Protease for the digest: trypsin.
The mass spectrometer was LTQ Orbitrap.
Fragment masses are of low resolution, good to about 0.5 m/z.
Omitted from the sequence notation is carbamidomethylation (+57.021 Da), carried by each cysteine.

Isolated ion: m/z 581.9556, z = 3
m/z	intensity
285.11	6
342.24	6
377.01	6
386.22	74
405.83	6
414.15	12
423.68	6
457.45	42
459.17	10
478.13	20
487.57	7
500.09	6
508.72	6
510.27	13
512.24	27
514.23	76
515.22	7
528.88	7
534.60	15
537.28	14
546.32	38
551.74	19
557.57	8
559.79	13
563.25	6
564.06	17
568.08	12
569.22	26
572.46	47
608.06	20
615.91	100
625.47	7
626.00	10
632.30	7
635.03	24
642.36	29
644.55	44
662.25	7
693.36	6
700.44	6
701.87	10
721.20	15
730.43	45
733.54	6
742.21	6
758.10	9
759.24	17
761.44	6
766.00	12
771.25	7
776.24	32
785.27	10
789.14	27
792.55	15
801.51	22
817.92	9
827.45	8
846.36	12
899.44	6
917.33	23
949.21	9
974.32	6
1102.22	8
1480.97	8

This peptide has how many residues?
Its length is 20 residues.

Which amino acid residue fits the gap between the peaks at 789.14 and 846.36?
The gap comes to 57.22. The residue that fits is glycine (G), residue mass 57.02.

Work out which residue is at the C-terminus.
Arginine, R.

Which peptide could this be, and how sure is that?
AAAAGGLGGYGAGQQGPGQR (secure)

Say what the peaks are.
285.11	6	n/a
342.24	6	n/a
377.01	6	n/a
386.22	74	n/a
405.83	6	n/a
414.15	12	y8++
423.68	6	b11++
457.45	42	y4+
459.17	10	b12++
478.13	20	y10++
487.57	7	b13++
500.09	6	n/a
508.72	6	n/a
510.27	13	n/a
512.24	27	b7+
514.23	76	y5+
515.22	7	y5+ iso1
528.88	7	n/a
534.60	15	n/a
537.28	14	n/a
546.32	38	n/a
551.74	19	b14++
557.57	8	n/a
559.79	13	y11++
563.25	6	n/a
564.06	17	n/a
568.08	12	n/a
569.22	26	b8+
572.46	47	n/a
608.06	20	n/a
615.91	100	b15++
625.47	7	n/a
626.00	10	n/a
632.30	7	n/a
635.03	24	n/a
642.36	29	y6+
644.55	44	b16++
662.25	7	n/a
693.36	6	n/a
700.44	6	n/a
701.87	10	y15++
721.20	15	b18++
730.43	45	y16++
733.54	6	n/a
742.21	6	n/a
758.10	9	n/a
759.24	17	n/a
761.44	6	n/a
766.00	12	y17++
771.25	7	b10-H2O+
776.24	32	b19-H2O++
785.27	10	b19++
789.14	27	b10+
792.55	15	n/a
801.51	22	y18++
817.92	9	n/a
827.45	8	y8+
846.36	12	b11+
899.44	6	b12-H2O+
917.33	23	b12+
949.21	9	n/a
974.32	6	b13+
1102.22	8	n/a
1480.97	8	n/a

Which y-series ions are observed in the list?
y4, y5, y6, y8, y10, y11, y15, y16, y17 and y18.

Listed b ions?
b7, b8, b10, b11, b12, b13, b14, b15, b16, b18 and b19.

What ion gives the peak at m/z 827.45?
For m/z 827.45, the assignment is y8+: the last 8 residues (GQQGPGQR), charge 1+.

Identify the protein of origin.
Major ampullate spidroin 2A variant 3 (MaSp2A3, A0A8X6QY56), residues 1082 to 1101 (not unique: other genes encoding it, 1).